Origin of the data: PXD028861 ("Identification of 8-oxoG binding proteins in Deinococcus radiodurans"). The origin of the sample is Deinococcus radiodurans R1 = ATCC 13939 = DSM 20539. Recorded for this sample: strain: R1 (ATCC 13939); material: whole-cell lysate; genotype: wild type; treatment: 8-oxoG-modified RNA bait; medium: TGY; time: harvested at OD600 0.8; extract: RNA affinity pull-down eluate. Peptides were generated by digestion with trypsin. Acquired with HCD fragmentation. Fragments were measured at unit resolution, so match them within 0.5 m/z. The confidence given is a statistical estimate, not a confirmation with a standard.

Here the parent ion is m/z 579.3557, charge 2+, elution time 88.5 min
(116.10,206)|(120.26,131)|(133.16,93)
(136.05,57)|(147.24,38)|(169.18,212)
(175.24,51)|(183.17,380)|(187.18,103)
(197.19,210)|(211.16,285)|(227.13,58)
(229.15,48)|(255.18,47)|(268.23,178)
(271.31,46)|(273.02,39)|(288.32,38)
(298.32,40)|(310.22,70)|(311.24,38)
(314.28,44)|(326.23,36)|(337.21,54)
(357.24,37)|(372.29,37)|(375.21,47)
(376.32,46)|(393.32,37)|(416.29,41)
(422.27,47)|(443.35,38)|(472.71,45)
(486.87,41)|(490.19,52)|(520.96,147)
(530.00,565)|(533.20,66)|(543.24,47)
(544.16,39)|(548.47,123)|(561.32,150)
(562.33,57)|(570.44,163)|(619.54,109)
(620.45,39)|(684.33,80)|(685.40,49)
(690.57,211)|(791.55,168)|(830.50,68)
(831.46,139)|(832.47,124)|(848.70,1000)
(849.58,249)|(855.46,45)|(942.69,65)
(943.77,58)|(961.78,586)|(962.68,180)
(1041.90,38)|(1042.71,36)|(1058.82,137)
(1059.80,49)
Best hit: VPLGTAAFLLR
How sure: firm, 99%
Next best: n/a
Modified residues: none | Formula: C55H92N14O13 | Intensity explained: 60% | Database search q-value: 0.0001 | Protein match: Histidine utilization repressor HutC, putative (DR_0265, Q9RXP4) | Taxon: Deinococcus radiodurans
Fragment matches:
(116.10,206) "unknown"|(120.26,131) "imm F"|(133.16,93) "unknown"
(136.05,57) "unknown"|(147.24,38) "unknown"|(169.18,212) "a2"
(175.24,51) "y1"|(183.17,380) "unknown"|(187.18,103) "unknown"
(197.19,210) "b2"|(211.16,285) "unknown"|(227.13,58) "unknown"
(229.15,48) "unknown"|(255.18,47) "unknown"|(268.23,178) "unknown"
(271.31,46) "y2-NH3"|(273.02,39) "unknown"|(288.32,38) "y2"
(298.32,40) "unknown"|(310.22,70) "unknown"|(311.24,38) "unknown"
(314.28,44) "unknown"|(326.23,36) "unknown"|(337.21,54) "unknown"
(357.24,37) "unknown"|(372.29,37) "unknown"|(375.21,47) "unknown"
(376.32,46) "unknown"|(393.32,37) "unknown"|(416.29,41) "unknown"
(422.27,47) "unknown"|(443.35,38) "unknown"|(472.71,45) "unknown"
(486.87,41) "unknown"|(490.19,52) "unknown"|(520.96,147) "y10-H2O^2"
(530.00,565) "y10^2"|(533.20,66) "unknown"|(543.24,47) "unknown"
(544.16,39) "unknown"|(548.47,123) "y4"|(561.32,150) "unknown"
(562.33,57) "unknown"|(570.44,163) "prec-H2O^2"|(619.54,109) "y5"
(620.45,39) "y5 iso1"|(684.33,80) "unknown"|(685.40,49) "unknown"
(690.57,211) "y6"|(791.55,168) "y7"|(830.50,68) "y8-H2O"
(831.46,139) "y8-NH3"|(832.47,124) "unknown"|(848.70,1000) "y8"
(849.58,249) "y8 iso1"|(855.46,45) "unknown"|(942.69,65) "unknown"
(943.77,58) "unknown"|(961.78,586) "y9"|(962.68,180) "y9 iso1"
(1041.90,38) "unknown"|(1042.71,36) "unknown"|(1058.82,137) "y10"
(1059.80,49) "y10 iso1"